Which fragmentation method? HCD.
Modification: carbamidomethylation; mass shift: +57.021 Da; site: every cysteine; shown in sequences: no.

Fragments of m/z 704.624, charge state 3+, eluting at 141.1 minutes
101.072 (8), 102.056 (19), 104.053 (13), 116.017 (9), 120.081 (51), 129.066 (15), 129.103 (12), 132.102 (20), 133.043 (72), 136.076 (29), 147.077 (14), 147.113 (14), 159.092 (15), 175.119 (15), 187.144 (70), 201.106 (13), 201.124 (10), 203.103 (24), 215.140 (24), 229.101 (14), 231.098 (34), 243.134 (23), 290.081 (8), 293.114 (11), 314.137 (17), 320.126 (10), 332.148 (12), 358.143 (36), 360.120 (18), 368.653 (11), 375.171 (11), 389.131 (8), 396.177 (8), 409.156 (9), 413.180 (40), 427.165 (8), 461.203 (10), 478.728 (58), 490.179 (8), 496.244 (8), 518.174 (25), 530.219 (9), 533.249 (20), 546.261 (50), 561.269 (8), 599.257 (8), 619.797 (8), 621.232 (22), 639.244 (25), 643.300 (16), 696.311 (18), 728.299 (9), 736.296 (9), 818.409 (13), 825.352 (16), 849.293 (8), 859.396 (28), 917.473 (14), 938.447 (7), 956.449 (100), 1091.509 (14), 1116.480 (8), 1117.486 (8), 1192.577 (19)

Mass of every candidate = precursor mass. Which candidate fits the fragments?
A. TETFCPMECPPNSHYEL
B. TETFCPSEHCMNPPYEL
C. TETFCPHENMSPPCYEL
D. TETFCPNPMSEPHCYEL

Pick A, TETFCPMECPPNSHYEL.

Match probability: 0.99
Matched peaks: immonium E 102.056 | immonium M 104.053 | immonium F 120.081 | y1+ 132.102 | immonium C(cam) 133.043 | immonium Y 136.076 | a2+ 203.103 | b2+ 231.098 | y2-H2O+ 243.134 | b3-H2O+ 314.137 | b3+ 332.148 | int(PME) 358.143 | int(CPM) 389.131 | int(TFC) 409.156 | b4-H2O+ 461.203 | y8++ 478.728 | int(CPME) 518.174 | int(PPNSH) 533.249 | y4+ 561.269 | int(PNSHY) 599.257 | b5-H2O+ 621.232 | b5+ 639.244 | int(PPNSHY) 696.311 | int(PNSHYE) 728.299 | b6+ 736.296 | y7+ 859.396 | y8-H2O+ 938.447 | y8+ 956.449 | y9+ 1116.480 | y9+ isotope 1117.486